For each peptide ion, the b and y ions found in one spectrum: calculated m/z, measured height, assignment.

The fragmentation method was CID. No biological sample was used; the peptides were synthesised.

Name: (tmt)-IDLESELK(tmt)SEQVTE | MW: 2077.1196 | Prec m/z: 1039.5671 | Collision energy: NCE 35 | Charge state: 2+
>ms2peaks
(916.482, 999) [b6],
(865.982, 779) [b11 2+],
(801.953, 320) [b10 2+],
(458.281, 240) [b2],
(693.916, 180) [b8 2+],
(915.517, 130) [b12 2+],
(700.408, 120) [b4],
(966.041, 100) [b13 2+],
(737.432, 80) [b9 2+],
(787.440, 80) [b5],
(810.930, 80) [y12 2+],
(1162.652, 60) [y8],
(1049.568, 50) [y7],
(1378.726, 50) [y10],
(571.365, 40) [b3],
(343.254, 30) [b1],
(868.444, 30) [y13 2+],
(1029.567, 30) [b7],
(1620.853, 30) [y12],
(1291.694, 20) [y9],
(1386.824, 20) [b8],
(1602.899, 20) [b10],
(646.351, 10) [y9 2+],
(754.388, 10) [y11 2+],
(1473.856, 10) [b9],
(1507.769, 10) [y11]

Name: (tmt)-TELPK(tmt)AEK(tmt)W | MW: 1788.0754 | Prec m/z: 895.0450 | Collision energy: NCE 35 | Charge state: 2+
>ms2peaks
(793.000, 999) [b8 2+],
(1216.745, 989) [y6],
(460.260, 619) [b2],
(608.876, 430) [y6 2+],
(562.355, 350) [y2],
(573.345, 350) [b3],
(1227.735, 300) [b7],
(1329.829, 240) [y7],
(665.418, 230) [y7 2+],
(762.435, 210) [y4],
(729.940, 170) [y8 2+],
(691.398, 140) [y3],
(1027.655, 140) [b5],
(614.371, 130) [b7 2+],
(1098.692, 100) [b6],
(331.218, 90) [b1],
(1458.872, 90) [y8],
(1119.693, 70) [y5],
(549.850, 40) [b6 2+],
(670.397, 40) [b4],
(514.331, 20) [b5 2+],
(560.350, 20) [y5 2+]

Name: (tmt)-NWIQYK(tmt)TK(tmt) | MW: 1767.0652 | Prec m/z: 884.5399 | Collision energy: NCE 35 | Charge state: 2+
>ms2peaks
(1392.804, 999) [b7],
(1125.703, 959) [y5],
(376.276, 809) [y1],
(563.355, 380) [y5 2+],
(643.377, 350) [b3],
(530.292, 320) [b2],
(771.435, 250) [b4],
(1238.787, 180) [y6],
(619.897, 110) [y6 2+],
(997.645, 70) [y4],
(646.382, 20) [b6 2+],
(696.906, 10) [b7 2+]

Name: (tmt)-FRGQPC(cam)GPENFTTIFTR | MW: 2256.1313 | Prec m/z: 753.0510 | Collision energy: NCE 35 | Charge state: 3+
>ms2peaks
(738.414, 999) [y6],
(629.814, 539) [b9 2+],
(718.420, 410) [b4],
(861.417, 380) [b13 2+],
(999.526, 380) [y8],
(686.835, 360) [b10 2+],
(917.959, 330) [b14 2+],
(885.483, 310) [y7],
(1042.017, 250) [b16 2+],
(488.255, 230) [b6 2+],
(516.766, 220) [b7 2+],
(637.367, 210) [y5],
(721.840, 200) [y12 2+],
(770.367, 200) [y13 2+],
(991.493, 200) [b15 2+],
(1282.643, 160) [y11],
(423.235, 150) [y3],
(1225.621, 140) [y10],
(862.907, 120) [y15 2+],
(760.369, 110) [b11 2+],
(359.714, 100) [b4 2+],
(565.292, 100) [b8 2+],
(443.245, 90) [y7 2+],
(536.319, 80) [y4],
(810.893, 80) [b12 2+],
(408.240, 70) [b5 2+],
(590.361, 70) [b3],
(613.314, 70) [y10 2+],
(1032.525, 70) [b7],
(533.340, 50) [b2],
(641.825, 50) [y11 2+],
(1539.726, 50) [y13],
(377.239, 40) [b1],
(975.503, 40) [b6],
(1128.568, 40) [y9],
(295.684, 30) [b3 2+],
(1129.577, 30) [b8],
(1442.673, 30) [y12],
(267.173, 20) [b2 2+],
(276.167, 20) [y2],
(1258.620, 20) [b9],
(500.267, 10) [y8 2+],
(1372.663, 10) [b10],
(1724.806, 10) [y15]

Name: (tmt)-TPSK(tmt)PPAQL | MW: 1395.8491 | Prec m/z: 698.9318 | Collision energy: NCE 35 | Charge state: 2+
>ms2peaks
(633.385, 999) [b8 2+],
(1066.646, 979) [y8],
(525.303, 649) [y5],
(872.561, 440) [b4],
(331.198, 420) [y3],
(569.355, 420) [b7 2+],
(436.784, 160) [b4 2+],
(533.827, 110) [y8 2+],
(882.561, 80) [y6],
(515.303, 60) [b3],
(969.593, 50) [y7],
(485.300, 40) [y7 2+],
(428.250, 30) [y4],
(1137.703, 30) [b7]

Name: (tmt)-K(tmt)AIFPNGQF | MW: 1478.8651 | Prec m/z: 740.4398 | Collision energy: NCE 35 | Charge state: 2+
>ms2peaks
(918.618, 999) [b4],
(658.465, 979) [b2],
(657.900, 789) [b8 2+],
(771.549, 480) [b3],
(562.262, 390) [y5],
(709.330, 350) [y6],
(459.812, 290) [b4 2+],
(565.360, 230) [b6 2+],
(593.871, 210) [b7 2+],
(587.428, 150) [b1],
(1186.735, 70) [b7],
(508.339, 50) [b5 2+],
(1129.713, 50) [b6],
(294.145, 40) [y2],
(893.452, 20) [y8],
(351.166, 10) [y3],
(822.414, 10) [y7]

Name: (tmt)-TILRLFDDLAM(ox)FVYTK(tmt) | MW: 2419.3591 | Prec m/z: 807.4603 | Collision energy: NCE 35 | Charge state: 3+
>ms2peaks
(640.387, 999) [y3],
(602.350, 772) [b8 2+],
(544.837, 726) [b7 2+],
(890.997, 636) [b13 2+],
(694.411, 545) [b10 2+],
(841.463, 500) [b12 2+],
(376.276, 409) [y1],
(767.929, 409) [b11 2+],
(477.323, 363) [y2],
(739.455, 363) [y4],
(886.524, 272) [y5],
(972.529, 227) [b14 2+],
(658.892, 136) [b9 2+],
(1217.680, 136) [y8],
(797.905, 91) [y11 2+],
(973.640, 91) [b6],
(1088.667, 91) [b7],
(1332.707, 91) [y9],
(1387.815, 91) [b10],
(557.386, 45) [b3],
(1023.053, 45) [b15 2+],
(1203.693, 45) [b8],
(1316.778, 45) [b9]

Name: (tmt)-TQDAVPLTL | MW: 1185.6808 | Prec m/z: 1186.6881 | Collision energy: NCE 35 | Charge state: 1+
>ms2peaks
(744.409, 999) [b5],
(574.303, 619) [b3],
(645.341, 509) [b4],
(954.546, 70) [b7],
(459.276, 40) [b2],
(1055.593, 40) [b8],
(841.462, 20) [b6],
(443.286, 10) [y4]

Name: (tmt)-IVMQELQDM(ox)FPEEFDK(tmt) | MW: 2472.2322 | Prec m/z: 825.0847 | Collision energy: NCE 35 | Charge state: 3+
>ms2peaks
(993.509, 999) [y6],
(497.258, 410) [y6 2+],
(638.371, 350) [y3],
(1480.738, 320) [b10],
(943.548, 300) [b6],
(1071.607, 290) [b7],
(701.422, 240) [b4],
(376.276, 230) [y1],
(570.792, 230) [y7 2+],
(491.303, 210) [y2],
(767.414, 160) [y4],
(830.464, 150) [b5],
(1333.669, 130) [b9],
(765.853, 120) [y10 2+],
(1140.578, 100) [y7],
(573.363, 90) [b3],
(442.323, 80) [b2],
(644.310, 80) [y8 2+],
(896.456, 80) [y5],
(1186.634, 80) [b8],
(343.254, 60) [b1],
(1402.640, 40) [y9],
(886.916, 30) [y12 2+],
(950.945, 20) [y13 2+],
(1016.466, 20) [y14 2+],
(1066.000, 20) [y15 2+],
(1287.613, 10) [y8]

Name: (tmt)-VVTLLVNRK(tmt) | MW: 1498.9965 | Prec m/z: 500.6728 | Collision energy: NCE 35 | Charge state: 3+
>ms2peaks
(586.390, 999) [y8 2+],
(642.439, 529) [b4],
(755.523, 470) [b5],
(376.276, 411) [y1],
(486.332, 274) [y6 2+],
(329.239, 215) [b1],
(529.355, 196) [b3],
(562.871, 137) [b8 2+],
(428.307, 98) [b2],
(536.856, 98) [y7 2+],
(854.591, 98) [b6],
(188.642, 39) [y1 2+],
(266.692, 39) [y2 2+],
(323.714, 39) [y3 2+],
(373.248, 39) [y4 2+],
(429.790, 39) [y5 2+],
(646.420, 39) [y3],
(745.488, 39) [y4],
(858.572, 39) [y5],
(968.634, 20) [b7]

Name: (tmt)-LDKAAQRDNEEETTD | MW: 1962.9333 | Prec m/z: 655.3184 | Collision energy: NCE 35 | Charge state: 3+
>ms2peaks
(865.431, 999) [b13 2+],
(814.908, 775) [b12 2+],
(750.386, 285) [b11 2+],
(856.509, 285) [b6],
(685.865, 143) [b10 2+],
(235.092, 102) [y2],
(594.225, 61) [y5],
(621.344, 61) [b9 2+],
(336.140, 41) [y3],
(506.809, 41) [b7 2+],
(564.322, 41) [b8 2+],
(586.376, 41) [b3],
(428.758, 20) [b6 2+],
(465.183, 20) [y4]

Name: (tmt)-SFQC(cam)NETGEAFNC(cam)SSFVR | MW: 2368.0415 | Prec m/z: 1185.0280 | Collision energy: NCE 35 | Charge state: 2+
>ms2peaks
(1087.499, 999) [y9],
(1282.557, 849) [b9],
(1374.611, 799) [y12],
(995.445, 769) [b6],
(1153.515, 589) [b8],
(1273.563, 549) [y11],
(1016.462, 440) [y8],
(1353.594, 440) [b10],
(1096.493, 400) [b7],
(869.393, 350) [y7],
(866.403, 340) [b5],
(592.329, 330) [b3],
(1500.663, 290) [b11],
(1777.727, 270) [y15],
(1617.696, 260) [y14],
(1503.653, 220) [y13],
(752.360, 200) [b4],
(755.350, 180) [y6],
(1614.706, 170) [b12],
(464.271, 160) [b2],
(1216.542, 120) [y10],
(1905.785, 120) [y16],
(595.320, 110) [y5],
(508.288, 60) [y4],
(1774.736, 50) [b13],
(1861.768, 40) [b14],
(421.256, 30) [y3],
(1948.800, 30) [b15],
(809.352, 20) [y14 2+],
(889.367, 20) [y15 2+],
(544.253, 10) [y9 2+],
(953.396, 10) [y16 2+],
(1026.931, 10) [y17 2+]

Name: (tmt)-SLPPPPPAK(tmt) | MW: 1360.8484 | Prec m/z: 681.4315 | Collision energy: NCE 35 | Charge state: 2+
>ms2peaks
(932.577, 999) [y7],
(430.286, 779) [b2],
(738.471, 639) [y5],
(466.792, 370) [y7 2+],
(835.524, 320) [y6],
(317.202, 310) [b1],
(369.739, 220) [y5 2+],
(641.418, 140) [y4],
(418.266, 120) [y6 2+],
(544.366, 120) [y3],
(321.213, 100) [y4 2+],
(527.339, 80) [b3],
(376.276, 50) [y1],
(1045.661, 50) [y8],
(447.313, 20) [y2],
(624.392, 20) [b4],
(986.587, 20) [b8]

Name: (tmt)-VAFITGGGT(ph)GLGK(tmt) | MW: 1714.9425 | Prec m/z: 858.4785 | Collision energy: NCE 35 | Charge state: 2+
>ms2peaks
(818.497, 999) [b6],
(603.403, 539) [y4],
(660.428, 230) [b4],
(376.276, 220) [y1],
(547.344, 160) [b3],
(761.476, 160) [b5],
(433.297, 140) [y2],
(400.276, 110) [b2],
(841.438, 110) [y6],
(1056.529, 110) [y9],
(329.239, 90) [b1],
(955.481, 80) [y8],
(1340.681, 70) [b12],
(1387.718, 70) [y12],
(932.540, 60) [b8],
(1283.660, 60) [b11],
(546.381, 50) [y3],
(784.417, 50) [y5],
(875.519, 50) [b7],
(1113.554, 50) [b9],
(898.460, 40) [y7],
(1169.613, 40) [y10],
(1316.681, 40) [y11],
(1170.576, 30) [b10],
(528.768, 20) [y9 2+],
(585.310, 20) [y10 2+],
(658.844, 20) [y11 2+],
(694.363, 20) [y12 2+]